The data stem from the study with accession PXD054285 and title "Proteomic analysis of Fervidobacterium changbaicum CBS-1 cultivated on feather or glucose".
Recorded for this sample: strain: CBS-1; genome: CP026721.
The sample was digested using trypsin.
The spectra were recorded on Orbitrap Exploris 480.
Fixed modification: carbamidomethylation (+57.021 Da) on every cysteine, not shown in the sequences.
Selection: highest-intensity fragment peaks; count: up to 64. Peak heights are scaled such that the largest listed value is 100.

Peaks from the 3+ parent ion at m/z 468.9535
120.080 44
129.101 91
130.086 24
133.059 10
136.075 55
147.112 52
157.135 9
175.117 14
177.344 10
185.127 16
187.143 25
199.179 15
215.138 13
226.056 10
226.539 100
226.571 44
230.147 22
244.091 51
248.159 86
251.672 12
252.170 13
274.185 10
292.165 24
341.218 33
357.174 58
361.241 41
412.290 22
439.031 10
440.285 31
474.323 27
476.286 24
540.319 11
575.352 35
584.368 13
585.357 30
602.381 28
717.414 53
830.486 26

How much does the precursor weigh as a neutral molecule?
Computed: 1403.839 Da. Method: (m/z − 1.00728) × 3.

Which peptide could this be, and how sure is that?
YKLAVLDQLITK
Estimated probability: 0.99

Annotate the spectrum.
129.10: y1-H2O, 130.09: y1-NH3, 136.08: immonium Y, 147.11: y1, 185.13: internal LA, 187.14: internal IT-CO, 215.14: internal IT, 230.15: y2-H2O, 244.09: internal DQ, 248.16: y2, 292.17: b2, 357.17: internal LDQ, 361.24: y3, 412.29: internal KLAV, 474.32: y4, 476.29: b4, 575.35: b5, 584.37: y5-H2O, 585.36: y5-NH3, 602.38: y5, 717.41: y6, 830.49: y7